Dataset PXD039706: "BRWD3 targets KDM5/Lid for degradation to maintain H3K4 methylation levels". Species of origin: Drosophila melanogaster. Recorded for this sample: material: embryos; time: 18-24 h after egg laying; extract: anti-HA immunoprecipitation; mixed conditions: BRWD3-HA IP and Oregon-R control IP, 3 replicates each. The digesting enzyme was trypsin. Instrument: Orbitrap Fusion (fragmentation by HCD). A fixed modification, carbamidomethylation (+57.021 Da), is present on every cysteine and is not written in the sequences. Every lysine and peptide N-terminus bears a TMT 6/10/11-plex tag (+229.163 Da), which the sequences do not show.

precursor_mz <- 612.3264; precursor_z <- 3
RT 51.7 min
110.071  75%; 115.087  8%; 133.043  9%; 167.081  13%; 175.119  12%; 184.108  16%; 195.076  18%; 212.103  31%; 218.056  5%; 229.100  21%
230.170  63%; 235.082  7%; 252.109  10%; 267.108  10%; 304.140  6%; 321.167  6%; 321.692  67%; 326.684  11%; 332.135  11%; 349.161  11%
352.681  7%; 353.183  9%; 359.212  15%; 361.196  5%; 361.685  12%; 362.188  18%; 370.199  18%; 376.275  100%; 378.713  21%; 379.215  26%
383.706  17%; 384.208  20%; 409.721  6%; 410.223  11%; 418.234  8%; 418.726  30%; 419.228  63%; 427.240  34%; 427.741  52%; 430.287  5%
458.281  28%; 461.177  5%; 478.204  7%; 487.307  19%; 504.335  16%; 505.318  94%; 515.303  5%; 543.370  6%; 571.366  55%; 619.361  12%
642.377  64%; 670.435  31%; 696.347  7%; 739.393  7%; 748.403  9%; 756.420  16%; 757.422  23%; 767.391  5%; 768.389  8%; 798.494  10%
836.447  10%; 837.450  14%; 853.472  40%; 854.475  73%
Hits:
1. EVLVQCEEDQK	almost certain
Calculated monoisotopic mass: 1833.9548 Da | Precursor mass error: +1.4 ppm | Intensity explained: 26% | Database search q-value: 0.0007 | From protein: Paramyosin, long form (Prm, P35415) | Residues the ladder does not order: C6-E7
Interpreted peaks: 133.043 imm C(cam), 230.170 cleaved tag, 359.212 b1, 376.275 y1, 430.287 a2, 458.281 b2, 487.307 y2-NH3, 504.335 y2, 543.370 a3, 571.366 b3, 619.361 y3, 670.435 b4, 748.403 y4, 798.494 b5